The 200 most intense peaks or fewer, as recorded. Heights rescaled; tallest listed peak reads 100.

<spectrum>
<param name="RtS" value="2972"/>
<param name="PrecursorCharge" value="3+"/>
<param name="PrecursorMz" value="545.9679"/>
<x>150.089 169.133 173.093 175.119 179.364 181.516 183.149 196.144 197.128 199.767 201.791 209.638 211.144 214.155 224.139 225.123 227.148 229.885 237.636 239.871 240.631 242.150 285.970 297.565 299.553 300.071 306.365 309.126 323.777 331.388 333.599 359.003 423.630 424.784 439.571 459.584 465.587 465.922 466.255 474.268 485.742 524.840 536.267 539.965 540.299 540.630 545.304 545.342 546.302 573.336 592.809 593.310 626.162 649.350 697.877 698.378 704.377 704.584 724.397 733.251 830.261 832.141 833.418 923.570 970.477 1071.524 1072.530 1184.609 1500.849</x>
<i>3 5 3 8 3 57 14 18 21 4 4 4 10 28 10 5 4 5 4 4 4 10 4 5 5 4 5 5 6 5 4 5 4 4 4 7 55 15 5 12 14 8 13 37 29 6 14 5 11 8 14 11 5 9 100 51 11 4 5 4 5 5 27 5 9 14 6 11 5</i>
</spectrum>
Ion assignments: 175.119 = y1+ | 183.149 = internal-LP-CO | 211.144 = internal-LP | 214.155 = a2+ | 224.139 = b2-H2O+ | 225.123 = b2-NH3+ | 237.636 = y4++ | 242.150 = b2+ | 465.587 = y12+++ | 465.922 = y12+++ iso1 | 466.255 = y12+++ iso2 | 474.268 = y4+ | 485.742 = y8++ | 536.267 = y9++ | 539.965 = precursor-H2O+++ | 540.299 = precursor-H2O+++ iso1 | 540.630 = precursor-H2O+++ iso2 | 573.336 = y5+ | 592.809 = y10++ | 593.310 = y10++ iso1 | 649.350 = y11++ | 697.877 = y12++ | 698.378 = y12++ iso1 | 704.377 = y6+ | 833.418 = y7+ | 970.477 = y8+ | 1071.524 = y9+ | 1072.530 = y9+ iso1 | 1184.609 = y10+
Peptide call: QLPILTHEMVLGER
Match confidence: 0.99
Could also be: none close
Molecular formula: C72H122N20O21S | Theoretical neutral mass: 1634.8814 Da | Bond coverage: 10 of 13 | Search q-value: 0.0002 | Taxon: Chlamydomonas reinhardtii | Precursor neutral mass: 1634.882 Da | Order not fixed by the main ion series: Q1-L2, L11-E13

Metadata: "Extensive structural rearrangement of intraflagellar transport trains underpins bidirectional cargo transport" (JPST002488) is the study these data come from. The sample analysed here came from Chlamydomonas reinhardtii. Conditions of this sample: strain: CC-4422 (dhc1b-3, mt+); genotype: dhc1b-3 temperature-sensitive dynein-2 heavy chain mutant; material: cilia; treatment: 34 °C for 10 hours, in situ DSSO cross-linking; medium: Tris-acetate-phosphate (TAP); extract: DSSO cross-linked peptides, size exclusion chromatography fraction; fraction: SEC C4. Digestion enzyme: trypsin. The spectra were recorded on Orbitrap Eclipse.